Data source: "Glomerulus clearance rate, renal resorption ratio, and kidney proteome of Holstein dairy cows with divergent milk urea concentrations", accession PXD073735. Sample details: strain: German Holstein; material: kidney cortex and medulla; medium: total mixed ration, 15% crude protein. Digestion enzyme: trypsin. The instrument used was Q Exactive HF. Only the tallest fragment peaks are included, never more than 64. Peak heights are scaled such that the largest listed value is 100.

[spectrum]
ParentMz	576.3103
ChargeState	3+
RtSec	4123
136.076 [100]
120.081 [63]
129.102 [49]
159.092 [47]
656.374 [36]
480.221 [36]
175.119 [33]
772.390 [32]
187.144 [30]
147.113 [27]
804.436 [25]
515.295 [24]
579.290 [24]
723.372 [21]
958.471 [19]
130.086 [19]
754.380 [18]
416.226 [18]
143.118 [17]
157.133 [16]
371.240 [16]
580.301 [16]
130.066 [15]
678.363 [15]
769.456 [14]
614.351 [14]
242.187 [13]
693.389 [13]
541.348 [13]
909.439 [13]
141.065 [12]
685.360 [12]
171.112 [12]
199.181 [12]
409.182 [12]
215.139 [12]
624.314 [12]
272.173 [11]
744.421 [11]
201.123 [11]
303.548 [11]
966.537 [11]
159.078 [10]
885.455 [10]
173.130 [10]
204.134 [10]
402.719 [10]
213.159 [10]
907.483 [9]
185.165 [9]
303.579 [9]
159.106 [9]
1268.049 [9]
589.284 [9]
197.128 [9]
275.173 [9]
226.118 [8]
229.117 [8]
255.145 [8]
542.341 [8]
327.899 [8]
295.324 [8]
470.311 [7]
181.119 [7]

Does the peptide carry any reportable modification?
The answer is no.

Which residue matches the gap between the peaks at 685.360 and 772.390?
Gap of 87.030 observed, consistent with residue mass 87.032 for serine (S).

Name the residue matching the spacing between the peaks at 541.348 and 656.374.
Gap of 115.026 observed, consistent with residue mass 115.027 for aspartate (D).

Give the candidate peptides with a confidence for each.
  RLESQASWLDAVVPR: 0.99

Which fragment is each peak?
* 159.092 = imm W
* 656.374 = y6
* 175.119 = y1
* 772.390 = b7
* 958.471 = b8
* 754.380 = b7-H2O
* 371.240 = y3
* 769.456 = y7
* 541.348 = y5
* 685.360 = b6
* 272.173 = y2
* 255.145 = y2-NH3
* 470.311 = y4

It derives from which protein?
RNA-directed DNA polymerase (EXOC3L2, A0AAA9RVT1), residues 665 to 679.

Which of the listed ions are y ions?
y1, y2, y3, y4, y5, y6 and y7.

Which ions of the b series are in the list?
b6, b7 and b8.